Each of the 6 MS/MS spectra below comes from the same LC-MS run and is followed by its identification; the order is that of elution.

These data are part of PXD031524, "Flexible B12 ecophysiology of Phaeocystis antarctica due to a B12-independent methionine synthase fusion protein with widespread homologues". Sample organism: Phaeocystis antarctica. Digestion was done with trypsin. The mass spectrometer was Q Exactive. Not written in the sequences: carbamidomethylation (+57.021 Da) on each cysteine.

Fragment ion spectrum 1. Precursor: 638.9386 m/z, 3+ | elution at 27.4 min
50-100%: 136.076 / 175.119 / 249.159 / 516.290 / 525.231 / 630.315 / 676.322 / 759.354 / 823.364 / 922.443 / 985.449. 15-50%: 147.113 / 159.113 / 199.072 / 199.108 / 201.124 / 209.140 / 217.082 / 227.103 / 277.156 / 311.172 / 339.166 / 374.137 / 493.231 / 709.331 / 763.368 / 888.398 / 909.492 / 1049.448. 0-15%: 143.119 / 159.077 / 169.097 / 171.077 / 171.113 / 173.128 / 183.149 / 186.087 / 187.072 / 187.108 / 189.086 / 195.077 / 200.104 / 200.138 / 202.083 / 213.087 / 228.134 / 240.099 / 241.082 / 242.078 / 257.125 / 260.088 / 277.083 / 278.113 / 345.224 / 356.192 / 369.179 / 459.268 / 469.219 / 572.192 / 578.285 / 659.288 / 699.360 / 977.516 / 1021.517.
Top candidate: IYNSDGSEPEM(+15.99)CGNGIR
Probability correct: 99%
Could also be: none in contention
Backbone bonds with an ion: 8 of 16; Source protein: diaminopimelate epimerase (PANT1444_LOCUS12399, A0A7S0ETS4); Location: 82-98
What each peak is: 175.119 y1; 345.224 y3; 459.268 y4; 516.290 y5; 676.322 y6; 823.364 y7; 1049.448 y9; 525.231 y9²⁺; 277.156 b2; 659.288 y6-NH3; 759.354 y7-CH4SO; 888.398 y8-CH4SO; 985.449 y9-CH4SO; 493.231 y9-CH4SO²⁺; 249.159 a2; 242.078 int SDG-H2O; 260.088 int SDG; 374.137 int PEM(+15.99); 136.076 immonium Y

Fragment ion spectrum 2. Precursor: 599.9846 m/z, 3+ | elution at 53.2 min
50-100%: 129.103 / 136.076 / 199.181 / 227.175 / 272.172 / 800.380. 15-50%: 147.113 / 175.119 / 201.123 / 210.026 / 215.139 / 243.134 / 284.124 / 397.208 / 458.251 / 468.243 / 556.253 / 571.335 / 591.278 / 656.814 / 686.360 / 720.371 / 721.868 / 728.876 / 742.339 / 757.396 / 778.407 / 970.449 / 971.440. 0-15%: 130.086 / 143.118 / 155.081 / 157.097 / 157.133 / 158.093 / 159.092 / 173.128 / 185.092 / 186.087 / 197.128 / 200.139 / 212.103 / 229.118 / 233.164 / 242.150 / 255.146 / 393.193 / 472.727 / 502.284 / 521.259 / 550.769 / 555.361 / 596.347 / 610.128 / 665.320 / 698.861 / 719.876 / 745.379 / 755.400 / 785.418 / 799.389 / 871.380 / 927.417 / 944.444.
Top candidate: LELLQTGVPEEERER
Probability correct: 90%
Could also be: none in contention
Backbone bonds with an ion: 6 of 14; Source protein: Activator of Hsp90 ATPase AHSA1-like N-terminal domain-containing protein (PANT1444_LOCUS9273, A0A7S0EJJ1); Location: 305-319
What each peak is: 175.119 y1; 944.444 y7; 472.727 y7²⁺; 550.769 y9²⁺; 665.320 y11²⁺; 721.868 y12²⁺; 778.407 y13²⁺; 243.134 b2; 158.093 y1-NH3; 927.417 y7-NH3; 656.814 y11-NH3²⁺; 215.139 a2

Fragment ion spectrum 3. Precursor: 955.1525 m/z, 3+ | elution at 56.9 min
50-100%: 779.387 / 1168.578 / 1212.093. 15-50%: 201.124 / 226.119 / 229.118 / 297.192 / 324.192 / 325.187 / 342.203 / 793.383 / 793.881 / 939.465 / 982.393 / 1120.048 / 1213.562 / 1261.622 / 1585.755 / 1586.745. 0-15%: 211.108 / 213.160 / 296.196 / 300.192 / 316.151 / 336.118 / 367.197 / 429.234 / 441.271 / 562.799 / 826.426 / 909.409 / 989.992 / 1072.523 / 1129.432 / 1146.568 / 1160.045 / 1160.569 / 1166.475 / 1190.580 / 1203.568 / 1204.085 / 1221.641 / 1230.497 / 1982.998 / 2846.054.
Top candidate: EVLVSPPYTPENCRPPPGQTTSALPR
Probability correct: 90%
Could also be: none in contention
Backbone bonds with an ion: 10 of 25; Source protein: AD domain-containing protein (PANT1444_LOCUS9150, A0A7S0HMG9); Location: 160-185
What each peak is: 562.799 y11²⁺; 1221.641 y12; 826.426 y15²⁺; 939.465 y17²⁺; 989.992 y18²⁺; 1120.048 y20²⁺; 1168.578 y21²⁺; 1212.093 y22²⁺; 1261.622 y23²⁺; 229.118 b2; 342.203 b3; 441.271 b4; 1203.568 y22-NH3²⁺; 211.108 b2-H2O; 324.192 b3-H2O; 201.124 a2; 213.160 int VL; 300.192 int LVS

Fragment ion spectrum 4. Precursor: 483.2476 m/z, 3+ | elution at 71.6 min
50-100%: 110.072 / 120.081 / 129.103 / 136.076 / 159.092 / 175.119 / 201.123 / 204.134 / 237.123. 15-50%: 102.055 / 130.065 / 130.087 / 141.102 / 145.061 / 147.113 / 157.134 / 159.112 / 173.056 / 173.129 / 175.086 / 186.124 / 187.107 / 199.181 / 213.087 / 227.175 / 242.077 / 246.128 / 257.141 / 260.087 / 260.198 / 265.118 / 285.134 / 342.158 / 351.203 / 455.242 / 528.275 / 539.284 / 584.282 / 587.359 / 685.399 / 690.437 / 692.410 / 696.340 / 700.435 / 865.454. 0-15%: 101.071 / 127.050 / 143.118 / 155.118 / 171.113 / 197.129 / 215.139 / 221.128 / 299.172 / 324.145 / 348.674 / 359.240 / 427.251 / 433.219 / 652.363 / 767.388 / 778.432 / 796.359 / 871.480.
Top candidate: HFGIEPDLSTFGK
Probability correct: 99%
Could also be: none in contention
Backbone bonds with an ion: 10 of 12; Source protein: glutamate-1-semialdehyde 2,1-aminomutase (PANT1444_LOCUS16460, A0A7S0F5C6); Location: 300-312
What each peak is: 147.113 y1; 204.134 y2; 351.203 y3; 539.284 y5; 652.363 y6; 767.388 y7; 285.134 b2; 342.158 b3; 455.242 b4; 584.282 b5; 796.359 b7; 129.103 y1-H2O; 130.087 y1-NH3; 186.124 y2-H2O; 187.107 y2-NH3; 324.145 b3-H2O; 257.141 a2; 102.055 immonium E; 110.072 immonium H; 120.081 immonium F

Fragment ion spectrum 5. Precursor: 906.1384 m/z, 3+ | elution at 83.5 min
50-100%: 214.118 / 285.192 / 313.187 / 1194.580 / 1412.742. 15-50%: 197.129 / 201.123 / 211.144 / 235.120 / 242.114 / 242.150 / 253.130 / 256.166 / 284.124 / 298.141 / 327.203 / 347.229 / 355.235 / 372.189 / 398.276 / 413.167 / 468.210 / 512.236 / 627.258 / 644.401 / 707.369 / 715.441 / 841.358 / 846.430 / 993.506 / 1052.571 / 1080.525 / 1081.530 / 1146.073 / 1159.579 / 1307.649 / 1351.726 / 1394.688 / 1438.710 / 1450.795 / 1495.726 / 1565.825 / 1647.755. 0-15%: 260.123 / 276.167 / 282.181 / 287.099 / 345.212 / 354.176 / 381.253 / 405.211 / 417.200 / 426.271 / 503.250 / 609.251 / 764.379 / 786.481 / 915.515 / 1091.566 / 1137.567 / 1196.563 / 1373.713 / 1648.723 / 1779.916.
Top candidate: AAAVLPGEEVDVDVADLHEAAPTVTVK
Probability correct: 99%
Could also be: none in contention
Backbone bonds with an ion: 13 of 26; Source protein: Next to BRCA1 central domain-containing protein (PANT1444_LOCUS18844, A0A7S0I0G2); Location: 112-138
What each peak is: 347.229 y3; 644.401 y6; 715.441 y7; 786.481 y8; 915.515 y9; 1052.571 y10; 1351.726 y13; 1450.795 y14; 1565.825 y15; 1779.916 y17; 1146.073 y22²⁺; 214.118 b3; 313.187 b4; 426.271 b5; 1137.567 y22-NH3²⁺; 285.192 a4; 398.276 a5; 242.150 int AAV; 284.124 int PGE; 355.235 int AAVL; 381.253 int AVLP; 413.167 int PGEE; 512.236 int PGEEV; 627.258 int PGEEVD

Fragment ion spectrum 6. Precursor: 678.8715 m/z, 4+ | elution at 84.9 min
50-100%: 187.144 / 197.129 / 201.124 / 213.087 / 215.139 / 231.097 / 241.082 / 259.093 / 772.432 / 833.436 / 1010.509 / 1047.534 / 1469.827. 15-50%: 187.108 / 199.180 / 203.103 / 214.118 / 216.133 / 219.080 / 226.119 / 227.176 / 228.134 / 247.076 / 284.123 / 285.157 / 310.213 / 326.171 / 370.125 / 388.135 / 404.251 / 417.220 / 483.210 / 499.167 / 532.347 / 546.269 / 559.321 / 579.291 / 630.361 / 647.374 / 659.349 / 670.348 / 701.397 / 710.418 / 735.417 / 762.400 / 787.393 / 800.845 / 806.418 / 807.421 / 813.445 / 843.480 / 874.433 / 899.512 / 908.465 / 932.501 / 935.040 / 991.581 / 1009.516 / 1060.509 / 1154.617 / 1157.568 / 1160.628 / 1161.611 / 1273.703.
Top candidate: LTEEEELALSKPVLIDVADDKGVTK
Probability correct: 99%
Could also be: none in contention
Backbone bonds with an ion: 14 of 24; Source protein: ABC transporter domain-containing protein (PANT1444_LOCUS2853, A0A7S0E382); Location: 791-815
What each peak is: 404.251 y4; 532.347 y5; 647.374 y6; 762.400 y7; 833.436 y8; 417.220 y8²⁺; 932.501 y9; 1047.534 y10; 1160.628 y11; 1273.703 y12; 1469.827 y14; 735.417 y14²⁺; 899.512 y17²⁺; 935.040 y18²⁺; 991.581 y19²⁺; 215.139 b2; 197.129 b2-H2O; 326.171 b3-H2O; 1010.509 b9-H2O; 187.144 a2; 310.213 int PVL; 370.125 int EEE-H2O; 388.135 int EEE